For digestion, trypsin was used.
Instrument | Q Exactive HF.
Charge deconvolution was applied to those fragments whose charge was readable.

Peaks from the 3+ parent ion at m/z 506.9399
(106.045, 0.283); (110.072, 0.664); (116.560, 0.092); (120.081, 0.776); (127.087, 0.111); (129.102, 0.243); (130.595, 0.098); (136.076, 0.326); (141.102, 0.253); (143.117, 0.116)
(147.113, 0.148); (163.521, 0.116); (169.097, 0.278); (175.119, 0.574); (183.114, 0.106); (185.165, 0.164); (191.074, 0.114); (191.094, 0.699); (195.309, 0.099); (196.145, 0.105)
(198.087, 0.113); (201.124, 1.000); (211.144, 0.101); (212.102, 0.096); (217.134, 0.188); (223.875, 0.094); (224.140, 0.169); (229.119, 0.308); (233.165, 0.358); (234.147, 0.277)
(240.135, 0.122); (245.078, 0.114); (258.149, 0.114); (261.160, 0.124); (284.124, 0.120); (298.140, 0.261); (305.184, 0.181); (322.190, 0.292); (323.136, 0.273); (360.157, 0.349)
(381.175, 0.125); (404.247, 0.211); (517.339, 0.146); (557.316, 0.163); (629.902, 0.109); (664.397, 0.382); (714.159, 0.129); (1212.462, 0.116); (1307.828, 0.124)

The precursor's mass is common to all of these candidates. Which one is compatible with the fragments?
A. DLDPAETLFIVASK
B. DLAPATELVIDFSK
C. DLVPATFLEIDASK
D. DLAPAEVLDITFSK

Answer: A

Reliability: 0.99
Labelled peaks: 201.12 a_2, 120.08 imm. F, 664.40 y_6, 229.12 b_2, 234.15 y_2, 298.14 int(PAE), 129.10 y_1-H2O, 404.25 y_4, 305.18 y_3, 147.11 y_1, 517.34 y_5, 284.12 int(DPA)